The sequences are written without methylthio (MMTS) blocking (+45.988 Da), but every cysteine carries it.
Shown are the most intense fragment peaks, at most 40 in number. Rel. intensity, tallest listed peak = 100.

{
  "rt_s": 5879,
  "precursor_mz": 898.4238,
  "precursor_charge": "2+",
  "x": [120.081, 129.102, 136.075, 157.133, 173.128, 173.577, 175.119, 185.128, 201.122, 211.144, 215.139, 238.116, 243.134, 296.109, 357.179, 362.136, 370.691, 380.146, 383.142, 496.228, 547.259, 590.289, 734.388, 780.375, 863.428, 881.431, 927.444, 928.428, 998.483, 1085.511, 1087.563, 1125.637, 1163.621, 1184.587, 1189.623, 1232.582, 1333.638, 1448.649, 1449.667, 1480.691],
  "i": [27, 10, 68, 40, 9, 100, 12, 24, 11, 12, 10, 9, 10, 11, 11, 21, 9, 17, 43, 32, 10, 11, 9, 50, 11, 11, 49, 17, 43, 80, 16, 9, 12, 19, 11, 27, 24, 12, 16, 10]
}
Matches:
1. ALYDTFSAFGNILSCK (0.99)
PTMs: only the fixed ones | Molecular formula: C81H122N18O24S2 | Precursor neutral mass: 1794.833 Da
Peak annotations: {"y2": 296.109, "y3": 383.142, "y4": 496.228, "y7": 780.375, "y8": 927.444, "y9": 998.483, "y10": 1085.511, "y11": 1232.582, "y12": 1333.638, "y13": 1448.649, "b2": 185.128, "y1-18": 129.102, "a2": 157.133, "int(LS-28)": 173.128, "int(LS)": 201.122, "int(YDT-18)": 362.136, "int(YDT)": 380.146, "immonium F": 120.081, "immonium Y": 136.075}

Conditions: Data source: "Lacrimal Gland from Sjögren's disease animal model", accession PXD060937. The specimen is from Mus musculus. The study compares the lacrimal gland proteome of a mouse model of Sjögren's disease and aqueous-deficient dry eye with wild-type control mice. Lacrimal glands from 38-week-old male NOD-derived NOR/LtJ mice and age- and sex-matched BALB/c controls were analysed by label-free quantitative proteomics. The sample: material: lacrimal gland; strain: NOR/LtJ (NOD-derived); health: Sjögren's disease model (dry eye); time: 38 weeks of age; extract: urea lysate, S-Trap tryptic digest. Digestion enzyme: trypsin. The spectra come from Orbitrap Fusion ETD, and fragmentation was by HCD.